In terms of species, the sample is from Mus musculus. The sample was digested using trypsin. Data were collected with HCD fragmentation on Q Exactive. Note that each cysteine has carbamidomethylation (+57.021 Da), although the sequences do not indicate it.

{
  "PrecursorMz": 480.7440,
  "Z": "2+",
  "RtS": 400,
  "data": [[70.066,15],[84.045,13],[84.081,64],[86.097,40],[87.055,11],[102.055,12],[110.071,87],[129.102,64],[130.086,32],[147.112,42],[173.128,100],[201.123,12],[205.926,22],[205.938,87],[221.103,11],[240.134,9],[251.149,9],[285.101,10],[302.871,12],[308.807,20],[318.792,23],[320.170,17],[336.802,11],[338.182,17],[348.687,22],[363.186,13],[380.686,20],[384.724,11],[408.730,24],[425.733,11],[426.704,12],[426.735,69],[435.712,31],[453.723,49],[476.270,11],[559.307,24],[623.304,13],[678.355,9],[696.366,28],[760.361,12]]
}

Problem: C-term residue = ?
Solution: K = lysine.

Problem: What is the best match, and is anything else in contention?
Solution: {"SLHM(+15.99)LSEK": "near certain"}

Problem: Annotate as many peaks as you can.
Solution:
* 173.13 = a2
* 110.07 = H immonium
* 129.10 = y1-18
* 84.08 = K-17 immonium
* 147.11 = y1
* 86.10 = L/I immonium
* 130.09 = y1-17
* 696.37 = y6-64
* 559.31 = y5-64
* 348.69 = y6-64^2+
* 380.69 = y6^2+
* 338.18 = b3
* 320.17 = b3-18
* 363.19 = y3
* 84.05 = E-18 immonium
* 623.30 = y5
* 201.12 = b2
* 102.06 = E immonium
* 760.36 = y6
* 476.27 = y4

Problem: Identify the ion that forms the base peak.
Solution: m/z 173.128 is labelled a2, which refers to the first 2 residues (SL), charge 1+, minus CO.